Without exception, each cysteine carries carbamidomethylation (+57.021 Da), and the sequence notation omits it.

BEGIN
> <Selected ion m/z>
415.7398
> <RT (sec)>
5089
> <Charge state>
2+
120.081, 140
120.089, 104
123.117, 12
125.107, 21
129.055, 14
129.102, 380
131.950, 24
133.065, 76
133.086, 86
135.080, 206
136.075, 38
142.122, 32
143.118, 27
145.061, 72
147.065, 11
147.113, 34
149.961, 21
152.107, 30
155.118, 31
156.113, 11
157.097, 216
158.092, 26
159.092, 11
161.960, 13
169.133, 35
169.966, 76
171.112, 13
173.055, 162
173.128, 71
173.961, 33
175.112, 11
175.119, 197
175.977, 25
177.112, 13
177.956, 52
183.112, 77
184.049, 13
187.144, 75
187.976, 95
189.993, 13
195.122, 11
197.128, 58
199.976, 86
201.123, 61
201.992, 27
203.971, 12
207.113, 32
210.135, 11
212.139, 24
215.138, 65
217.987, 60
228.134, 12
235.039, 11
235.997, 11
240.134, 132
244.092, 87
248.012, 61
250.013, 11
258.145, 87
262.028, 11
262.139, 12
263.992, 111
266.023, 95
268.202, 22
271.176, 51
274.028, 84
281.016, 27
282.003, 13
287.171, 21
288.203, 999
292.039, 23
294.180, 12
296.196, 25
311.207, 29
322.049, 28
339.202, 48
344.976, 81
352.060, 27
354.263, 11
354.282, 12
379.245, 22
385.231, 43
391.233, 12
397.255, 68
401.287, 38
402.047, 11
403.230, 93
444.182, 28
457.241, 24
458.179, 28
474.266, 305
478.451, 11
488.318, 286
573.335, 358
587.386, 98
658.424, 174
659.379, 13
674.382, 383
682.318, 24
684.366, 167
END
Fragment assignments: {"129.102": "a1", "143.118": "int(VA-CO)", "157.097": "b1", "158.092": "y1-NH3", "171.112": "int(VA)", "173.128": "int(TV-CO)", "175.119": "y1", "183.112": "int(TV-H2O)", "201.123": "int(TV)", "240.134": "b2-H2O", "258.145": "b2", "271.176": "y2-NH3", "287.171": "y5^2", "288.203": "y2", "339.202": "b3-H2O", "403.230": "y3", "457.241": "y4-NH3", "474.266": "y4", "573.335": "y5", "674.382": "y6"}
Rank 1: [+43.0058]-LTVADIR 90%
PTMs: carbamylation on the N-terminus | Molecular formula: C35H63N11O12 | Calculated monoisotopic mass: 829.4658 Da | Explained intensity: 48% | Backbone bonds with an ion: 6 of 6 | Measured neutral mass: 829.465 Da | Order taken from the database: none

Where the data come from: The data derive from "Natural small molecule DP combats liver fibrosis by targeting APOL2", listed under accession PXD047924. In terms of species, the sample is from Homo sapiens. The sample: strain: LX-2; material: hepatic stellate cells (live-cell labeling); comparison: 20 µM DP-PT probe versus 20 µM DP-PT probe plus 100 µM DP. Digestion was done with trypsin. Instrument: Q Exactive (fragmentation by HCD).